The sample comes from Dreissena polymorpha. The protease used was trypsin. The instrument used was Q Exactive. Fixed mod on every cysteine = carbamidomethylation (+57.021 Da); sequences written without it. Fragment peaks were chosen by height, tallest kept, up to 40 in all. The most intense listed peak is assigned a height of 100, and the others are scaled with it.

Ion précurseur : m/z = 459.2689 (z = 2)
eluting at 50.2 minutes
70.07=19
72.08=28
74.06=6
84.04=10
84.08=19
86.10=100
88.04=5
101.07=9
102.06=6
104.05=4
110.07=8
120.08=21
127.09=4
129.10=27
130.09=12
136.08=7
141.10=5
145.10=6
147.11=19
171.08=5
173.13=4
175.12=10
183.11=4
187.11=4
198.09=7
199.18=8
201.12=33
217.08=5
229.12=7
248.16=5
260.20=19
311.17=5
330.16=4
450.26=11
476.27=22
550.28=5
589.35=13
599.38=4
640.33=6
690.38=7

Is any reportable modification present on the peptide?
Modifications to report: none.

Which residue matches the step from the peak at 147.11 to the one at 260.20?
The interval measures 113.09 and matches leucine or isoleucine (L/I), residue mass 113.08.

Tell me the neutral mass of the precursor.
916.523 Da; that is (m/z − 1.00728) times 2.

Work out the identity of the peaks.
147.11 is y(1); 260.20 is y(2); 476.27 is y(4); 589.35 is y(5); 129.10 is y(1)-H2O; 130.09 is y(1)-NH3; 198.09 is b(2)-H2O; 311.17 is b(3)-H2O; 640.33 is b(6)-H2O; 101.07 is a(1); 450.26 is prec-H2O 2+; 173.13 is int SL-CO; 183.11 is int SL-H2O; 201.12 is int SL; 217.08 is int SE; 330.16 is int ISE; 84.04 is imm(E-H2O); 84.08 is imm(K-NH3); 86.10 is imm(L/I); 102.06 is imm(E)

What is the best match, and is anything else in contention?
1. QSLISELK - 95%

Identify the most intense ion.
The peak at m/z 86.10 belongs to imm(L/I), i.e. the immonium ion of leucine or isoleucine.

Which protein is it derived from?
IMD domain-containing protein (DPMN_177217, A0A9D4EBR3), residues 862 to 869.

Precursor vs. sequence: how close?
With a calculated m/z of 459.2687, the error comes to +0.3 ppm.